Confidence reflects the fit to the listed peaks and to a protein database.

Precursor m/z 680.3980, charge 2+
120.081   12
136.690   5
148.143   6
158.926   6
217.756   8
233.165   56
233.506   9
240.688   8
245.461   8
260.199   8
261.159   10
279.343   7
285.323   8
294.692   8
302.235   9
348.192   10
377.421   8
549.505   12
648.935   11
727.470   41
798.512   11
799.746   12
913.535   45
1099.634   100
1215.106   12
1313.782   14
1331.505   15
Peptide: IFSVDAPAIVSLK, probability 99%
Mods: none; Calculated mass: 1358.7810 Da; Measured neutral mass: 1358.781 Da
Fragment ions: y11 at 1099.63 | a2 at 233.17 | y9 at 913.54 | y7 at 727.47 | F immonium at 120.08 | y8 at 798.51 | b2 at 261.16 | b3 at 348.19 | y2 at 260.20

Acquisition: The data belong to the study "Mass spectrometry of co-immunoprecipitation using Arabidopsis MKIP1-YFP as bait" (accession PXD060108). Origin (species): Arabidopsis thaliana. Conditions of this sample: strain: Col-0; extract: anti-YFP co-immunoprecipitate. Peptides were produced with trypsin as the protease. Instrument for these spectra: Q Exactive. Multiply charged fragments may be listed at their singly charged m/z, since the data were charge-deconvoluted.